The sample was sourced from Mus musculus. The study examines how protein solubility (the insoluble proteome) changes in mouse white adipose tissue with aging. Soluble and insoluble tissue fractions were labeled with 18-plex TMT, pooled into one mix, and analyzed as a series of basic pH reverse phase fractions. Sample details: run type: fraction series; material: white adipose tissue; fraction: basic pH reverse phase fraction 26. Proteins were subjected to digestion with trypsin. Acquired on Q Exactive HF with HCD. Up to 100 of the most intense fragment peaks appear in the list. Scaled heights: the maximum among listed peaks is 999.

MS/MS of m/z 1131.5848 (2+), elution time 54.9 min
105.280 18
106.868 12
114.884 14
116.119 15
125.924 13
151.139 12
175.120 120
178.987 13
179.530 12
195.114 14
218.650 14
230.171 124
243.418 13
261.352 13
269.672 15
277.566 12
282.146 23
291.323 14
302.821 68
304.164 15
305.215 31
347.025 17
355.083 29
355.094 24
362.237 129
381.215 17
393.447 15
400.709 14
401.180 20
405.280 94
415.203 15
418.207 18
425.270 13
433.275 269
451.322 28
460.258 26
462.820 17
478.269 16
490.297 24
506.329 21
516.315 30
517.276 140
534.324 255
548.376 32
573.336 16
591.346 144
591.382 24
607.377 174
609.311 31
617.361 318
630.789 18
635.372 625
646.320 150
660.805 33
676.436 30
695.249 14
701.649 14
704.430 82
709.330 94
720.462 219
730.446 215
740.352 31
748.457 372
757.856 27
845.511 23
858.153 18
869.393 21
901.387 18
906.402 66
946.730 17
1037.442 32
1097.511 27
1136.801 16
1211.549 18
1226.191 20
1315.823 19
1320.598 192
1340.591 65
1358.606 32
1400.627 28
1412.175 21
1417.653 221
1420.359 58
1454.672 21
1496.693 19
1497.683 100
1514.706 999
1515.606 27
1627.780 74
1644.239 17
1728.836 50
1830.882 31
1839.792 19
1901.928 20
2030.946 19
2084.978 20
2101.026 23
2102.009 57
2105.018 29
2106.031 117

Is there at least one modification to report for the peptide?
Yes, a TMTpro tag on the N-terminus.

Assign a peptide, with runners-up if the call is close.
(tmtpro)-GATTLPPPSVMMEEVNER (99%)

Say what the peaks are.
- 1514.706: y13
- 635.372: b4
- 748.457: b5
- 617.361: b4-H2O
- 433.275: b2
- 534.324: b3
- 1417.653: y12
- 720.462: a5
- 730.446: b5-H2O
- 1320.598: y11
- 607.377: a4
- 646.320: y5
- 517.276: y4
- 362.237: b1
- 175.120: y1
- 1497.683: y13-NH3
- 709.330: y12++
- 405.280: a2
- 1627.780: y14
- 906.402: y7
- 1728.836: y15
- 660.805: y11++
- 1037.442: y8
- 609.311: internal PPPSVM
- 305.215: whole tag
- 516.315: b3-H2O
- 1400.627: y12-NH3
- 757.856: y13++
- 282.146: internal PPS
- 845.511: b6
- 506.329: a3
- 401.180: y3-NH3
- 1496.693: y13-H2O
- 418.207: y3
- 381.215: internal PPSV
- 478.269: internal PPPSV
- 304.164: y2
- 415.203: internal PSVM
- 195.114: internal PP

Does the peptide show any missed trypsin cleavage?
There are none.

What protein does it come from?
Flavin-containing monooxygenase 1 (Fmo1, P50285), residues 395 to 412.